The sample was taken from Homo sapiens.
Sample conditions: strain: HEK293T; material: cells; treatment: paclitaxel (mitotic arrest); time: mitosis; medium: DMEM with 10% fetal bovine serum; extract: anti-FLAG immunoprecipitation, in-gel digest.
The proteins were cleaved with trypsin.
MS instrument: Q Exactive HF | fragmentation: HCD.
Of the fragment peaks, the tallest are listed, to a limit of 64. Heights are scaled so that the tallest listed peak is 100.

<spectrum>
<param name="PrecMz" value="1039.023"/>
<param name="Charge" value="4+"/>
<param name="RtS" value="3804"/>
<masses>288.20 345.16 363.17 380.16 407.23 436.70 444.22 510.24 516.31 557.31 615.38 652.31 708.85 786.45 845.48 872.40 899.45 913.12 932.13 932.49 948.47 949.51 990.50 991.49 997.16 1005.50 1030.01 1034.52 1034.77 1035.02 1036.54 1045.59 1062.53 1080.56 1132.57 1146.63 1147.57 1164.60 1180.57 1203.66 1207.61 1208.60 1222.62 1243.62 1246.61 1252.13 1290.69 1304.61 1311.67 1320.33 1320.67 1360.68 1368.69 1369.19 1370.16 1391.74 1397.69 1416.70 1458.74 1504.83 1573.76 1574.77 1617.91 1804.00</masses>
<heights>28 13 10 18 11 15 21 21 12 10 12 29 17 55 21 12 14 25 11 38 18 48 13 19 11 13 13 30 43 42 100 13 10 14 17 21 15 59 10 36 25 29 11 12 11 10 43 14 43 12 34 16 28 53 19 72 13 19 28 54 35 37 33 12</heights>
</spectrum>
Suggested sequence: HPDSHQLFIGNLPHEVDK(cm)SELKDFFQSYGNVVELR (15%) or HPDSHQLFIGNLPHEVDKSELK(cm)DFFQSYGNVVELR (15%)
These differ only in where the modification sits.
Measured neutral mass: 4152.063 Da
Ions assigned under the best match:
y2 288.20
FQS-H2O internal 345.16
FQS internal 363.17
y4 516.31
y5 615.38
y7 786.45
y23^3 932.13
y8 949.51
b25^3 997.16
p-H2O^4 1034.52
p-H2O^4 M+1 1034.77
p-H2O^4 M+2 1035.02
y9 1036.54
y10-NH3 1147.57
y10 1164.60
y20-NH3^2 1207.61
y11 1311.67
y23^2 1397.69
y12 1458.74
y13 1573.76
y13 M+1 1574.77